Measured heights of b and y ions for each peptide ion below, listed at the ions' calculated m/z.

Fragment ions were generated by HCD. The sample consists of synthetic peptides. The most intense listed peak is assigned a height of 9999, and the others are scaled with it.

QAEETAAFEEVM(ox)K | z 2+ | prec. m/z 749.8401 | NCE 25
147.113   1893 "y1"
200.103   5253 "b2"
294.148   4089 "y2"
329.146   3518 "b3"
393.217   2330 "y3"
399.689   87 "y6++"
458.188   1794 "b4"
521.250   412 "y9++"
522.259   3579 "y4"
559.236   948 "b5"
585.771   256 "y10++"
630.273   922 "b6"
650.292   350 "y11++"
651.302   4995 "y5"
701.310   1058 "b7"
798.370   9999 "y6"
848.378   404 "b8"
869.407   8832 "y7"
940.444   5253 "y8"
1041.492   5268 "y9"
1170.535   2688 "y10"
1205.532   183 "b11"
1299.577   3278 "y11"
1352.568   158 "b12"
1370.614   560 "y12"

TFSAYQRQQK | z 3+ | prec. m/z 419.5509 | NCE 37
147.113   4433 "y1"
249.123   1880 "b2"
344.198   751 "y5++"
425.730   4636 "y6++"
461.249   2666 "y7++"
504.765   2988 "y8++"
555.770   1968 "b9++"
559.331   4123 "y4"
687.390   8549 "y5"
850.453   9999 "y6"
921.490   2359 "y7"
1008.522   856 "y8"

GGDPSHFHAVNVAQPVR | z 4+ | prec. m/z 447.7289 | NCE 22
115.050   87 "b2"
175.119   574 "y1"
186.124   1147 "y3++"
230.077   151 "b3"
250.153   65 "y4++"
274.187   217 "y2"
371.240   8417 "y3"
373.837   251 "b11+++"
406.860   55 "b12+++"
418.178   45 "b8++"
430.539   199 "b13+++"
453.696   138 "b9++"
499.299   3200 "y4"
503.230   534 "b10++"
520.279   266 "y14+++"
558.622   89 "y15+++"
560.252   7367 "b11++"
570.336   294 "y5"
609.786   9999 "b12++"
645.305   5463 "b13++"
709.334   388 "b14++"
835.348   77 "b8"
1005.454   167 "b10"

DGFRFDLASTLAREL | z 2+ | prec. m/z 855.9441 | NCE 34
132.102   94 "y1"
173.056   72 "b2"
261.145   80 "y2"
320.124   139 "b3"
417.246   180 "y3"
426.206   84 "b7++"
461.725   170 "b8++"
476.225   388 "b4"
488.283   222 "y4"
601.367   186 "y5"
623.294   577 "b5"
696.386   95 "y12++"
702.414   179 "y6"
725.875   727 "b13++"
738.321   1404 "b6"
769.920   152 "y13++"
789.446   789 "y7"
790.397   561 "b14++"
798.431   9999 "y14++"
851.405   168 "b7"
860.484   1000 "y8"
922.442   296 "b8"
973.568   1749 "y9"
1009.474   179 "b9"
1088.595   612 "y10"
1110.521   374 "b10"
1223.605   315 "b11"
1235.663   854 "y11"
1294.643   219 "b12"

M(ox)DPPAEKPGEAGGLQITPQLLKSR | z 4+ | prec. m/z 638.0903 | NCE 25
175.119   88 "y1"
262.151   88 "y2"
263.070   3344 "b2"
308.711   42 "y5++"
360.122   578 "b3"
390.246   149 "y3"
421.266   1339 "y7++"
471.790   406 "y8++"
503.330   115 "y4"
528.212   91 "b5"
528.332   225 "y9++"
589.004   522 "y17+++"
592.362   303 "y10++"
616.414   110 "y5"
627.277   119 "b13++"
648.904   54 "y11++"
657.255   128 "b6"
674.716   123 "y19+++"
677.414   56 "y12++"
683.819   139 "b14++"
698.395   294 "y20+++"
705.925   246 "y13++"
730.746   2849 "y21+++"
741.444   190 "y14++"
747.848   438 "b15++"
763.097   9999 "y22+++"
801.439   275 "y23+++"
804.390   126 "b16++"
841.525   1470 "y7"
854.914   106 "b17++"
883.002   430 "y17++"
942.573   348 "y8"
1055.657   125 "y9"
1183.716   50 "y10"

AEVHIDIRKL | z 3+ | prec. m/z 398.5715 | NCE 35
132.102   436 "y1"
201.087   1791 "b2"
208.653   287 "y3++"
260.197   844 "y2"
265.195   1803 "y4++"
322.708   131 "y5++"
379.250   194 "y6++"
416.298   3484 "y3"
437.214   618 "b4"
447.780   6454 "y7++"
497.314   443 "y8++"
529.382   9999 "y4"
550.298   118 "b5"
561.835   196 "y9++"
644.409   8295 "y5"
665.325   283 "b6"
757.493   6078 "y6"
894.552   1174 "y7"

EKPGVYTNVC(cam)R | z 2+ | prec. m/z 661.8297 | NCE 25
175.119   569 "y1"
258.145   431 "b2"
511.287   610 "b5"
533.261   9999 "y9++"
548.261   350 "y4"
597.308   856 "y10++"
649.309   640 "y5"
812.372   1865 "y6"
968.462   517 "y8"
1065.515   7275 "y9"